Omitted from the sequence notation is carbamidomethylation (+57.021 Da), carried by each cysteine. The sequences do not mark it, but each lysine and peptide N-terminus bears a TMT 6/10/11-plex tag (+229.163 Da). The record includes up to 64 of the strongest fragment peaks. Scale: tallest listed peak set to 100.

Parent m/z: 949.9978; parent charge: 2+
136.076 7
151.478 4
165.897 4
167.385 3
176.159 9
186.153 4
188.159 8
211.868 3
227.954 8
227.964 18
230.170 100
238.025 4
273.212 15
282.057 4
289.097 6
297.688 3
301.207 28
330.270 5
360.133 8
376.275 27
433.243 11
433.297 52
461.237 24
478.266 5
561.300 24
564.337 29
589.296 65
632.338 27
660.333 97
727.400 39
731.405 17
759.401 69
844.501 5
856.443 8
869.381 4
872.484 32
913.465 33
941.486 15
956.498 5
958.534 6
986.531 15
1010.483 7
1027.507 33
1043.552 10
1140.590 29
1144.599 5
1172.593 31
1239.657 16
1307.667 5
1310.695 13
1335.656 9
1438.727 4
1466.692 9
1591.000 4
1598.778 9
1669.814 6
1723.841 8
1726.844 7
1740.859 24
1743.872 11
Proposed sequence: ACQAVLNGEYMGK 0.99
Elemental formula: C76[13C]8H137N19[15N]2O24S2
Theoretical neutral mass: 1897.9796 Da
Matched intensity: 85%
Order not fixed by the main ion series: none
Explained peaks:
136.076 7 immonium Y
151.478 4 unassigned
165.897 4 unassigned
167.385 3 unassigned
176.159 9 unassigned
186.153 4 unassigned
188.159 8 unassigned
211.868 3 unassigned
227.954 8 unassigned
227.964 18 unassigned
230.170 100 tag ion
238.025 4 unassigned
273.212 15 a1
282.057 4 unassigned
289.097 6 CQ internal
297.688 3 unassigned
301.207 28 b1
330.270 5 unassigned
360.133 8 CQA internal
376.275 27 y1
433.243 11 a2
433.297 52 y2
461.237 24 b2
478.266 5 unassigned
561.300 24 a3
564.337 29 y3
589.296 65 b3
632.338 27 a4
660.333 97 b4
727.400 39 y4
731.405 17 a5
759.401 69 b5
844.501 5 unassigned
856.443 8 y5
869.381 4 unassigned
872.484 32 b6
913.465 33 y6
941.486 15 precursor-NH3^2+
956.498 5 unassigned
958.534 6 a7
986.531 15 b7
1010.483 7 y7-NH3
1027.507 33 y7
1043.552 10 b8
1140.590 29 y8
1144.599 5 a9
1172.593 31 b9
1239.657 16 y9
1307.667 5 a10
1310.695 13 y10
1335.656 9 b10
1438.727 4 unassigned
1466.692 9 b11
1591.000 4 unassigned
1598.778 9 y12
1669.814 6 unassigned
1723.841 8 unassigned
1726.844 7 unassigned
1740.859 24 unassigned
1743.872 11 unassigned

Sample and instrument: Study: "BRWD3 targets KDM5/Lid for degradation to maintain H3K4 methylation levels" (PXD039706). Organism(s): Drosophila melanogaster. The study asks how the Cul4-DDB1 substrate receptor BRWD3 controls H3K4 methylation in Drosophila. Anti-HA immunoprecipitates from embryos expressing BRWD3-HA and from Oregon-R control embryos (three biological replicates each) were TMT-labelled, pooled and analysed together to find BRWD3 interactors. Sample conditions: material: embryos; time: 18-24 h after egg laying; extract: anti-HA immunoprecipitation; mixed conditions: BRWD3-HA IP and Oregon-R control IP, 3 replicates each. The digest was prepared with trypsin. Mass spectrometer: Orbitrap Fusion. Fragmentation method: HCD.